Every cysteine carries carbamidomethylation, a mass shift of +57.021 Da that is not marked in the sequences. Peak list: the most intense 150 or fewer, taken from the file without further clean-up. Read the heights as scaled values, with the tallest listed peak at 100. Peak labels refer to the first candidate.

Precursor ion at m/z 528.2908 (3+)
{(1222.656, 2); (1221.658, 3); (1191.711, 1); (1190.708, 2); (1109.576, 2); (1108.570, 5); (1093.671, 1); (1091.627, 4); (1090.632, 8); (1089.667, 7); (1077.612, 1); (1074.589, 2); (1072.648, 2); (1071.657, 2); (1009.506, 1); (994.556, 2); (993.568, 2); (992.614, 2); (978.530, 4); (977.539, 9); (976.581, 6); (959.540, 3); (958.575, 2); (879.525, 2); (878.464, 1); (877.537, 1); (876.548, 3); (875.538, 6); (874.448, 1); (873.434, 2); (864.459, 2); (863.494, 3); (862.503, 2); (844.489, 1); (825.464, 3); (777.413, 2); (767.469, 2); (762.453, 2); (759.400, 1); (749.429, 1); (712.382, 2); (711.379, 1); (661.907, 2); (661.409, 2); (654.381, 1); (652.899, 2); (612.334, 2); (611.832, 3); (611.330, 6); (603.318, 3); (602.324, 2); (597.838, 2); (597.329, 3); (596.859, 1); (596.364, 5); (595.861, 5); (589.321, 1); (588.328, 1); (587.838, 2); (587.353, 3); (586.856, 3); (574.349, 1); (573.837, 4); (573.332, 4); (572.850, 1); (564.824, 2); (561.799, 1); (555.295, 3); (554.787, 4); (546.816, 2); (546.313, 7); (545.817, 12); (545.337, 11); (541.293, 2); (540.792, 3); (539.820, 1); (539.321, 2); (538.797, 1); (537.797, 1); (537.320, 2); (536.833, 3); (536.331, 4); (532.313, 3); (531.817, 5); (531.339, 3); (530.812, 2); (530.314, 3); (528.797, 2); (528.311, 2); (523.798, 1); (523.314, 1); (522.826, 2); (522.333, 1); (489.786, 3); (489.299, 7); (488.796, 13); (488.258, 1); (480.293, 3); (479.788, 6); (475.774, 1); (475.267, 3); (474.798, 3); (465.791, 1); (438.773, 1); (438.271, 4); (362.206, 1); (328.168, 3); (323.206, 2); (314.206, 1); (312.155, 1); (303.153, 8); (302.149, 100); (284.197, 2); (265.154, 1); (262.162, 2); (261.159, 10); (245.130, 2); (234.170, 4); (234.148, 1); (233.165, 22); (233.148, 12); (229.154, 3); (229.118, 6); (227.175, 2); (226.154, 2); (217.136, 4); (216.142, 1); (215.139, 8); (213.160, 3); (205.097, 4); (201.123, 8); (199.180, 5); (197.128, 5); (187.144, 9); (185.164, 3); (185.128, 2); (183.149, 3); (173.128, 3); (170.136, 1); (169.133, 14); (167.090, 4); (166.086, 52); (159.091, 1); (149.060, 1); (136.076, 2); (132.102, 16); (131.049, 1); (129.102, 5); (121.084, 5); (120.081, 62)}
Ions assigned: 120.081 imm(F) | 121.084 imm(F) iso1 | 136.076 imm(Y) | 166.086 y1 | 167.090 y1 iso1 | 201.123 a2 | 229.118 b2 | 234.148 b4-H2O 2+ | 265.154 y2 | 314.206 internal-TVI | 328.168 internal-MPV | 362.206 y3 | 545.817 b9 2+ | 602.324 b10-H2O 2+ | 611.330 b10 2+ | 611.832 b10 2+ iso1 | 612.334 b10 2+ iso2 | 759.400 b6-H2O | 777.413 b6 | 878.464 b7 | 977.539 b8 | 1090.632 b9 | 1091.627 b9 iso1 | 1221.658 b10 | 1222.656 b10 iso1
Rank 1: IDKKYETVIMPVF - 99%
Mods: none | Monoisotopic mass: 1581.8477 Da | Matched intensity: 29% | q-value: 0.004 | Protein: FACT complex subunit SPT16 (SUPT16H, Q9Y5B9) | Protein positions: 531-543 | Observed mass: 1581.851 Da

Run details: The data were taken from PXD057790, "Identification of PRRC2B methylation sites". This one is from Homo sapiens. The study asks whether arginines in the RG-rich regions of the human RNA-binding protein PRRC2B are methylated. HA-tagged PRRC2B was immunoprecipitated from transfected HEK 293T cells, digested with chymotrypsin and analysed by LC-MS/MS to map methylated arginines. Sample details: strain: HEK 293T; extract: chymotrypsin digest. The protease here was chymotrypsin. These are HCD spectra acquired on Q Exactive.